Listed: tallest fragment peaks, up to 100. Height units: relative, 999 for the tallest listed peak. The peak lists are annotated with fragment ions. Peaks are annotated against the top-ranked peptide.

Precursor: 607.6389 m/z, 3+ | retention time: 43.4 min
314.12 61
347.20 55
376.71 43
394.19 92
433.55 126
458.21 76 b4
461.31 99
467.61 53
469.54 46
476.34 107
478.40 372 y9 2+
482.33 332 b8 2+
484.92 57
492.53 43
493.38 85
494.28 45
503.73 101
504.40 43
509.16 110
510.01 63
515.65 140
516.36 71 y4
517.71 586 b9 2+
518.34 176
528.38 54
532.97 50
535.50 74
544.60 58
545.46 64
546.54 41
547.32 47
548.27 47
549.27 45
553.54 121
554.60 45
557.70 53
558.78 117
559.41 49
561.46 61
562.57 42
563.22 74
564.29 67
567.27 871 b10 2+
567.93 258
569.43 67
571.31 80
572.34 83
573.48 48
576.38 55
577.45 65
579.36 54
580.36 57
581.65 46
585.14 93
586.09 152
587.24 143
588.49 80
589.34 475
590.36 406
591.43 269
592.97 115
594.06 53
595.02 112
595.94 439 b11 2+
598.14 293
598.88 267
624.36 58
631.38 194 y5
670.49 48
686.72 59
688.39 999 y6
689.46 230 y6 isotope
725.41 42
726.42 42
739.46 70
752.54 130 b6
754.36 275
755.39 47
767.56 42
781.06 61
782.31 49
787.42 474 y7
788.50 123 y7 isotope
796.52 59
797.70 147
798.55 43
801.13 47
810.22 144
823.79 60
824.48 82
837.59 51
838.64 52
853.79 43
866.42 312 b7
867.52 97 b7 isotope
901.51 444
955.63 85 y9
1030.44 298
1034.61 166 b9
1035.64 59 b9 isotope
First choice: RSDVFFNPAVGDQNVR - 99%
Elemental formula: C79H121N25O25
Precursor error: -0.9 ppm
Bond coverage: 8 of 15
Measured neutral mass: 1819.895 Da
Residues whose order the peaks leave open: R1-V4, Q13-R16

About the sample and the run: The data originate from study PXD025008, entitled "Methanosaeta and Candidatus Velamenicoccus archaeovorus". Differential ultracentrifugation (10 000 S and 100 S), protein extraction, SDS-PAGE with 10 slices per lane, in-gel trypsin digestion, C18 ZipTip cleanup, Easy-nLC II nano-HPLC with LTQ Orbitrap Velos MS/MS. The sample: run type: fraction series; organism: Methanosaeta and Candidatus Velamenicoccus archaeovorus (enrichment culture); material: cells; medium: methanogenic medium with limonene as carbon source; fraction: gel slice 02. Cleavage enzyme: trypsin. Instrument: LTQ Orbitrap Velos (fragmentation by CID). Low-resolution MS/MS; allow 0.5 m/z on fragment masses.